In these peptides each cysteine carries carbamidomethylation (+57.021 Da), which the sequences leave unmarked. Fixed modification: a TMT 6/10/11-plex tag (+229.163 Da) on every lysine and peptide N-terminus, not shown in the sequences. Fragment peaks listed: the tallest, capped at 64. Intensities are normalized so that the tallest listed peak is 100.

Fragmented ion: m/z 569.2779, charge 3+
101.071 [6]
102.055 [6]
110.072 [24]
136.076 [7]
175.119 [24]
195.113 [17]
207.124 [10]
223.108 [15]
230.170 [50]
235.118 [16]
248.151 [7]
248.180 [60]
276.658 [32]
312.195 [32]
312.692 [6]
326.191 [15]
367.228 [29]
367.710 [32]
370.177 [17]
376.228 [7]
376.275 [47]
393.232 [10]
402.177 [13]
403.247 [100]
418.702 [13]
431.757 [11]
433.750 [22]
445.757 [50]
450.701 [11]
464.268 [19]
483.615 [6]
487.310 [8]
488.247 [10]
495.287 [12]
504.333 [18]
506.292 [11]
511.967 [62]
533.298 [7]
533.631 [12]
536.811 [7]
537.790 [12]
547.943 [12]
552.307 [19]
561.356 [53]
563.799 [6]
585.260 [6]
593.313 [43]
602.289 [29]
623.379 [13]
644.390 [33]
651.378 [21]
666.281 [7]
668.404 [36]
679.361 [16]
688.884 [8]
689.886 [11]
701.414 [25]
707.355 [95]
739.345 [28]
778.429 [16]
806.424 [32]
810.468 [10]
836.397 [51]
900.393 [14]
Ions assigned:
175.119 → y_1
666.281 → y_5
402.177 → y_6(2+)
900.393 → y_7
450.701 → y_7(2+)
393.232 → b_1
464.268 → b_2
593.313 → b_3
707.355 → b_4
806.424 → b_5
488.247 → y_4-CH4SO
602.289 → y_5-CH4SO
739.345 → y_6-CH4SO
370.177 → y_6-CH4SO(2+)
836.397 → y_7-CH4SO
418.702 → y_7-CH4SO(2+)
679.361 → a_4
778.429 → a_5
547.943 → p-CH4SO(3+)
102.055 → immonium E
110.072 → immonium H
136.076 → immonium Y
230.170 → whole tag
Candidates:
1. YAENVPHNM[Oxidation]TER, probability 99%
PTMs: oxidation on M9 | Formula: C69[13C]4H113N20[15N]O24S | Calculated monoisotopic mass: 1704.8093 Da | Precursor mass error: +1.5 ppm | Share of listed intensity explained: 38% | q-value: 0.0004 | Organism: Gallus gallus | Residues the ladder does not order: N8-E11

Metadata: Material from Gallus gallus was analysed. The sample: strain: specific-pathogen-free chicken; material: bursa of Fabricius; fraction: 5. Digestion enzyme: trypsin. Data were collected with HCD fragmentation on Q Exactive Plus.